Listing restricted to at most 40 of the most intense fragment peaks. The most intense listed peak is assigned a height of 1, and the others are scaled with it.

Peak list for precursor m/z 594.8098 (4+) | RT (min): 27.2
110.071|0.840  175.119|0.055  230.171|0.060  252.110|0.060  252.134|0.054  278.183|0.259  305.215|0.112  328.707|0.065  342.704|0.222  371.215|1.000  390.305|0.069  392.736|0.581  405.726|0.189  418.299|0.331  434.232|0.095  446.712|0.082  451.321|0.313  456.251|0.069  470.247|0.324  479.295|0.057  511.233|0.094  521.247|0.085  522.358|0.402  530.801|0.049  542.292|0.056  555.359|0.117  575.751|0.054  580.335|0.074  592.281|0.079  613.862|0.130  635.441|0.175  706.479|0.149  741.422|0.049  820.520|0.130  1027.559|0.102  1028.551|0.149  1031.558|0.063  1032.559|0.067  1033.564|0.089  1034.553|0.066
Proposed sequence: (tmtpro)-IHEGC(triox)EEPATHNALAK(tmtpro)
Confidence: probable, 90%
Alternatives: none in contention
Modifications: a TMTpro tag on the N-terminus, trioxidation on C5 and a TMTpro tag on K16
Molecular formula: C88[13C]14H164N24[15N]4O34S
Mass error: +2.7 ppm
Explained intensity: 69%
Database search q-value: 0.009
Protein match: Clathrin heavy chain 1 (CLTC, Q00610)
Organism: Homo sapiens
Order taken from the database: P8-T10
Assignments:
110.071|0.840[immonium H]  175.119|0.055[?]  230.171|0.060[?]  252.110|0.060[HN internal]  252.134|0.054[?]  278.183|0.259[b2²⁺]  305.215|0.112[tag ion]  328.707|0.065[?]  342.704|0.222[b3²⁺]  371.215|1.000[b4²⁺]  390.305|0.069[a1]  392.736|0.581[?]  405.726|0.189[?]  418.299|0.331[b1]  434.232|0.095[?]  446.712|0.082[b5²⁺]  451.321|0.313[y1]  456.251|0.069[?]  470.247|0.324[?]  479.295|0.057[y6²⁺]  511.233|0.094[b6²⁺]  521.247|0.085[PATHN internal]  522.358|0.402[y2]  530.801|0.049[?]  542.292|0.056[?]  555.359|0.117[b2]  575.751|0.054[b7²⁺]  580.335|0.074[?]  592.281|0.079[PATHNA internal]  613.862|0.130[y9²⁺]  635.441|0.175[y3]  706.479|0.149[y4]  741.422|0.049[b4]  820.520|0.130[y5]  1027.559|0.102[?]  1028.551|0.149[?]  1031.558|0.063[?]  1032.559|0.067[?]  1033.564|0.089[?]  1034.553|0.066[?]

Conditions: Material from Homo sapiens was analysed. Experimental condition: material: cells. Protease: trypsin. Precursors were fragmented using HCD.